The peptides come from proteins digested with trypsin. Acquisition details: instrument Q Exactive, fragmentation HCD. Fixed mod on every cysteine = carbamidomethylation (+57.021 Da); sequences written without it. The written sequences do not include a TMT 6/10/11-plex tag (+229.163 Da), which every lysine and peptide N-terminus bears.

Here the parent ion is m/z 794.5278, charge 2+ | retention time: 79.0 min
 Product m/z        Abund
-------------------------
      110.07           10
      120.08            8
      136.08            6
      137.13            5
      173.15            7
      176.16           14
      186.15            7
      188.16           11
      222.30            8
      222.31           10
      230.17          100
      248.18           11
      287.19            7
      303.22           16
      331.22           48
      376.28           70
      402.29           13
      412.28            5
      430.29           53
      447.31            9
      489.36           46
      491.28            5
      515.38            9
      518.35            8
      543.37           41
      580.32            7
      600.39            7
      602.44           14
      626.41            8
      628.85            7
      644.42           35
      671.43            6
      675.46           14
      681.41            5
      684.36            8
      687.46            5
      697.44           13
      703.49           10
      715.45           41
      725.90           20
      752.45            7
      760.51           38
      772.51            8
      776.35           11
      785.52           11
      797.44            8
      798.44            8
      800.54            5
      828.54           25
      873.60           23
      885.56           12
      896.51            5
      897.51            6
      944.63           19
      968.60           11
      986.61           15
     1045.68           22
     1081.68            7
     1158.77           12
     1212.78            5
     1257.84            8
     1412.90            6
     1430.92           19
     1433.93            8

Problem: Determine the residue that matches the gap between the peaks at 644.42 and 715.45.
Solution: Delta = 71.03; match: alanine (A) (residue mass 71.04).

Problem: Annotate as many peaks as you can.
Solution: {"376.28": "y1 +K", "489.36": "y2 +L", "602.44": "y3 +I", "703.49": "y4 +T", "760.51": "y5 +G", "873.60": "y6 +L", "944.63": "y7 +A", "1045.68": "y8 +T", "1158.77": "y9 +L", "1257.84": "y10 +V", "331.22": "b1 +T", "430.29": "b2 +V", "543.37": "b3 +L", "644.42": "b4 +T", "715.45": "b5 +A", "828.54": "b6 +L", "885.56": "b7 +G", "986.61": "b8 +T", "1212.78": "b10 +IL", "412.28": "b2-18", "626.41": "b4-18", "697.44": "b5-18", "968.60": "b8-18", "1081.68": "b9-18", "303.22": "a1", "402.29": "a2", "515.38": "a3", "687.46": "a5", "800.54": "a6", "785.52": "precursor-18^2+", "230.17": "cleaved tag"}

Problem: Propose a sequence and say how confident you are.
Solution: TVLTALGTILK
Confidence: near certain, 99%